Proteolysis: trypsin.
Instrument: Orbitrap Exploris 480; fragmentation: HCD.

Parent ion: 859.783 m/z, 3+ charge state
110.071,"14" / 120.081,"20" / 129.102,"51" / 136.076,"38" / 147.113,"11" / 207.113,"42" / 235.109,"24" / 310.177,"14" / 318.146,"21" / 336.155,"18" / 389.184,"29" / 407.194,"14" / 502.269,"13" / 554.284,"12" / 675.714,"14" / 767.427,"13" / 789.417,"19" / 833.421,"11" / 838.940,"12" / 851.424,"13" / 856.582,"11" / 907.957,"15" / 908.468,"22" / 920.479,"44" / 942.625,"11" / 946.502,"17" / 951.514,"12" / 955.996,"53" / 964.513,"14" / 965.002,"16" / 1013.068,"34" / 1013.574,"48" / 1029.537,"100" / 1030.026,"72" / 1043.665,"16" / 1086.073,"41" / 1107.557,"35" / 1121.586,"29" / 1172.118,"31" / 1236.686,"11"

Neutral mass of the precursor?
Computed: 2576.327 Da. Method: (m/z − 1.00728) × 3.

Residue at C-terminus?
K, that is, lysine.

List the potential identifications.
SFTALFAYVSNRIPEITDELYK (firm)

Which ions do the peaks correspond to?
y17^2+ at 1029.537, b17^2+ at 955.996, y1-18 at 129.102, y15^2+ at 920.479, a2 at 207.113, y18^2+ at 1086.073, Y immonium at 136.076, y9 at 1107.557, y20^2+ at 1172.118, y19^2+ at 1121.586, b4-18 at 389.184, b2 at 235.109, b3-18 at 318.146, F immonium at 120.081, y13^2+ at 789.417, b3 at 336.155, y2 at 310.177, b4 at 407.194, b5-18 at 502.269, y9^2+ at 554.284, y14^2+ at 838.940, y1 at 147.113

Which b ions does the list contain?
b2, b3, b4 and b17.

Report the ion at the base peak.
m/z 1029.537: y17^2+, the last 17 residues (FAYVSNRIPEITDELYK), charge 2+.